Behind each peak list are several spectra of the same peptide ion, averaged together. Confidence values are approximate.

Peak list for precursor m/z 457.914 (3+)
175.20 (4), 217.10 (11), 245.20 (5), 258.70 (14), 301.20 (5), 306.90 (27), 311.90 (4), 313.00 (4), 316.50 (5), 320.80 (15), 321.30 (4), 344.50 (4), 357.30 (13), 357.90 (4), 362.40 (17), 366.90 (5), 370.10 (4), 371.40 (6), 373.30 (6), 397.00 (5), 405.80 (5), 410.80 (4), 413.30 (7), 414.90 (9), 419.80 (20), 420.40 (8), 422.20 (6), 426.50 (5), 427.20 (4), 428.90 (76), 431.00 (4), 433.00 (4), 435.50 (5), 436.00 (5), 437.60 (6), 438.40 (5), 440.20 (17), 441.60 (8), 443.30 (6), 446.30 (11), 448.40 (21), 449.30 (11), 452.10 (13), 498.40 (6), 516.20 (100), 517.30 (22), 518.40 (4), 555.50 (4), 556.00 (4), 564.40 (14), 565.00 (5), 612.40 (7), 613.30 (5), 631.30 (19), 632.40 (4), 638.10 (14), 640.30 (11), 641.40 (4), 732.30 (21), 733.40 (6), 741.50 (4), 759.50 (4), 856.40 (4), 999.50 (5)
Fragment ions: 516.20 -> y5; 258.70 -> y5^2+; 631.30 -> y6 +D; 732.30 -> y7 +T; 999.50 -> y10 +PAV; 564.40 -> y11^2+ +K; 638.10 -> y12^2+ +F; 245.20 -> b2 +PF; 373.30 -> b3 +K; 640.30 -> b6 +PAV; 320.80 -> b6^2+; 741.50 -> b7 +T; 371.40 -> b7^2+; 856.40 -> b8 +D; 428.90 -> b8^2+; 362.40 -> b7-18^2+; 217.10 -> a2; 419.80 -> b8-18^2+ or y12-18^3+; 517.30 -> y5 13C; 632.40 -> y6 13C; 641.40 -> b6 13C; 733.40 -> y7 13C
Ranking:
1. PFKPAVTDPSNAK | 0.99
Molecular formula: C62H98N16O19 | Intensity explained: 58% | Backbone bonds with an ion: 6 of 12 | From protein: HMG box-containing protein C28F2.11 (SPBC28F2.11, Q9USU7) | Protein positions: 49-61 | Organism: Schizosaccharomyces pombe | Residues whose order the peaks leave open: P4-V6, P9-K13

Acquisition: Organism: Schizosaccharomyces pombe. The spectra were recorded with CID fragmentation. MS2 resolution: low (0.5 m/z tolerance).